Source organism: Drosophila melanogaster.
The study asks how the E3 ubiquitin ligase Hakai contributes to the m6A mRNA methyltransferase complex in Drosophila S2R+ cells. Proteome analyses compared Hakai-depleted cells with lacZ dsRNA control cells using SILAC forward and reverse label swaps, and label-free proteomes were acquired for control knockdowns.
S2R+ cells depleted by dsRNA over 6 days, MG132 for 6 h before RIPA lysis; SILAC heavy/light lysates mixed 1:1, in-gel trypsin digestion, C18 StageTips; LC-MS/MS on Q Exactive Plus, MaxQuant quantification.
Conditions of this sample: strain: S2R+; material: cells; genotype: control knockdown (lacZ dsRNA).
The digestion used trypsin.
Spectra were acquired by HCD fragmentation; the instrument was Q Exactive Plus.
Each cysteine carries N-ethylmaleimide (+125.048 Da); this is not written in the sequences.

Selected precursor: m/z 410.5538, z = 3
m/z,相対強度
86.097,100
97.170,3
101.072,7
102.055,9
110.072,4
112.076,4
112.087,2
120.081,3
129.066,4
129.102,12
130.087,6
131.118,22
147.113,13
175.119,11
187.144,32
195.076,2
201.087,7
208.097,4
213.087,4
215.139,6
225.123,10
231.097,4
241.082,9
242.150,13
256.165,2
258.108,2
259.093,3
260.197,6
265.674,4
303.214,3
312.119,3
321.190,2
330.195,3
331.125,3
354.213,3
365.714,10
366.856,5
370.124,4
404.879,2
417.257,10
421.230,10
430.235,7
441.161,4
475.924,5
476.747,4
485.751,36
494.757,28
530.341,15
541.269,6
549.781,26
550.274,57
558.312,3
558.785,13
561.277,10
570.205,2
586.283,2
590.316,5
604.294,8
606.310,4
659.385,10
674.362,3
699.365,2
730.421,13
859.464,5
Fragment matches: {"L/I immonium": 86.097, "Q immonium": 101.072, "E immonium": 102.055, "R-17 immonium": 112.087, "y_1": 175.119, "int EA": 201.087, "b_2-17": 225.123, "int EE-28": 231.097, "int EE-18": 241.082, "b_2": 242.150, "int QE": 258.108, "int EE": 259.093, "y_4^2+": 265.674, "y_2": 303.214, "y_5-18^2+": 321.190, "y_5^2+": 330.195, "y_6^2+": 365.714, "p-17^3+": 404.879, "y_3": 417.257, "y_7-18^2+": 421.230, "y_7^2+": 430.235, "y_8-18^2+": 485.751, "y_8^2+": 494.757, "y_4": 530.341, "y_9-18^2+": 549.781, "y_9-17^2+": 550.274, "y_9^2+": 558.785, "y_5": 659.385, "y_6": 730.421, "y_7": 859.464}
Call: LQEEAELNKR
Conf.: secure
Formula: C51H88N16O19 | Calculated monoisotopic mass: 1228.6412 Da | Precursor mass error: -1.3 ppm | Intensity explained: 68% | Bond coverage: 9 of 9 | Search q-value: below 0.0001 | Taxon: Drosophila melanogaster | Observed mass: 1228.640 Da | Residues the ladder does not order: none